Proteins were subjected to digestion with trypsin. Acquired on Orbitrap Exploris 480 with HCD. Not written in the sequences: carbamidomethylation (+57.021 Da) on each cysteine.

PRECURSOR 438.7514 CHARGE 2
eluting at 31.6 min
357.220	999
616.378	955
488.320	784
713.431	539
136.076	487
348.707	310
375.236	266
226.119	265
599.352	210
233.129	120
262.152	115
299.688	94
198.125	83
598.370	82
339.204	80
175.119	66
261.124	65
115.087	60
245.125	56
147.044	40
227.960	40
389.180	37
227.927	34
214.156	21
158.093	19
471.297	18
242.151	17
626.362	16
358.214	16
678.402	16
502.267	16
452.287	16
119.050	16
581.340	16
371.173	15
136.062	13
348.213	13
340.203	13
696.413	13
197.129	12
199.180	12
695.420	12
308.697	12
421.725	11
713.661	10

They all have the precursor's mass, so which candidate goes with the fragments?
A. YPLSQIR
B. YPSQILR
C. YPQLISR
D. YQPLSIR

The answer is C.

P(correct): 99%
Explained peaks: imm. Y (136.076), y(1)-NH3 (158.093), y(1) (175.119), int(PQ-CO) (198.125), int(QL-CO) (214.156), int(PQ) (226.119), a(2) (233.129), int(QL) (242.151), y(2)-NH3 (245.125), b(2) (261.124), y(2) (262.152), y(5)-H2O^2 (299.688), int(PQL) (339.204), y(6)-H2O^2 (348.213), y(6)-NH3^2 (348.707), y(6)^2 (357.220), b(3)-H2O (371.173), y(3) (375.236), b(3) (389.180), int(PQLI) (452.287), y(4)-NH3 (471.297), y(4) (488.320), b(4) (502.267), y(5)-H2O (598.370), y(5)-NH3 (599.352), y(5) (616.378), y(6)-H2O (695.420), y(6) (713.431)